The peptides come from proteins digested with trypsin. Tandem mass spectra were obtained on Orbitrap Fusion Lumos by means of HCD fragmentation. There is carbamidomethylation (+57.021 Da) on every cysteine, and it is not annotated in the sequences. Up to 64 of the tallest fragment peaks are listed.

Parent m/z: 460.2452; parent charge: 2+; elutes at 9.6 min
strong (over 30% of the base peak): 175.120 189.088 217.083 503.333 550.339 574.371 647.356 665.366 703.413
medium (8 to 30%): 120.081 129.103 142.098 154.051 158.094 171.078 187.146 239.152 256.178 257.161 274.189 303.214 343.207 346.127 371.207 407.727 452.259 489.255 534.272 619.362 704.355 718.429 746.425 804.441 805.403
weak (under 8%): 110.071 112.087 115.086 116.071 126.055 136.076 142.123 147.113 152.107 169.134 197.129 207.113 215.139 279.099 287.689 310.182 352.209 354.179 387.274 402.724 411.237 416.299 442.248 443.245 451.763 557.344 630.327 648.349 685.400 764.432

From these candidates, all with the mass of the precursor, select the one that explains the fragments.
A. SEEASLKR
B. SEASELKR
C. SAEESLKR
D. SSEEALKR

A

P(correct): 99%
Identified fragments: R-NH3 immonium = 112.087; y1-NH3 = 158.094; y1 = 175.120; a2 = 189.088; b2 = 217.083; y5^2+ = 287.689; y2 = 303.214; y6-H2O^2+ = 343.207; b3 = 346.127; y6^2+ = 352.209; y7-H2O^2+ = 407.727; y3 = 416.299; y4 = 503.333; y5-NH3 = 557.344; y5 = 574.371; y6-H2O = 685.400; y6 = 703.413